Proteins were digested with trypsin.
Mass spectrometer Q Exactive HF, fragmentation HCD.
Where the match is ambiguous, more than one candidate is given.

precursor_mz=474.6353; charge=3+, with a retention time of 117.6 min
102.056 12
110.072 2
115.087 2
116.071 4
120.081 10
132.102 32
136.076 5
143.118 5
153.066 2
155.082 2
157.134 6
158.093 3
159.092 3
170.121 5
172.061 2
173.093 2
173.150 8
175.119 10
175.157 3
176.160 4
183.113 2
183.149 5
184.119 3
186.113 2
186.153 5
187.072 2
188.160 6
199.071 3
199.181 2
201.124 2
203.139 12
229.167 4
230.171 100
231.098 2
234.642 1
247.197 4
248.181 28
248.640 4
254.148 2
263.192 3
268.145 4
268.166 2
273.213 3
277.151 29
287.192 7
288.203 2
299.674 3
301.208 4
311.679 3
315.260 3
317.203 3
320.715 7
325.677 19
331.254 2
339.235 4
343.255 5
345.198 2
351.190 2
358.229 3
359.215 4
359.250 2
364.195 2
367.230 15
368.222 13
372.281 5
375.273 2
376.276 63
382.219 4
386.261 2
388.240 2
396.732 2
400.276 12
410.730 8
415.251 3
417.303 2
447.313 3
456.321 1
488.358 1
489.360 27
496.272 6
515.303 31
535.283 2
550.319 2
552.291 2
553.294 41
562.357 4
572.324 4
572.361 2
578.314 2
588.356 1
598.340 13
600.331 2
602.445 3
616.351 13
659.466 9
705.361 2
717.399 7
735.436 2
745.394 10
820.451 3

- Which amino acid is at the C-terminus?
  It is lysine (K).

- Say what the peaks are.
  376.276 (y1); 489.360 (y2); 602.445 (y3); 659.466 (y4); 367.230 (b1); 184.119 (b1^2+); 496.272 (b2); 248.640 (b2^2+); 553.294 (b3); 277.151 (b3^2+); 325.677 (b4^2+); 382.219 (b5^2+); 820.451 (b6); 410.730 (b6^2+); 359.250 (y1-17); 535.283 (b3-18); 268.145 (b3-18^2+); 339.235 (a1); 268.166 (int(GPL)); 102.056 (E immonium); 110.072 (H immonium); 230.171 (cleaved tag)

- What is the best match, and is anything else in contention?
  [+229.1629]-HEGPLGLLK[+229.1629]
P(correct): 99%

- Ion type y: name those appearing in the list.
  y1, y2, y3 and y4.

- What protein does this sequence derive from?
  2-oxoglutarate/malate translocator (OMT1, R1F206), residues 186 to 194.

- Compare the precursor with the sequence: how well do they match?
  Expected m/z 474.6342; deviation +2.3 ppm.

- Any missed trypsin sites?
  No site was missed.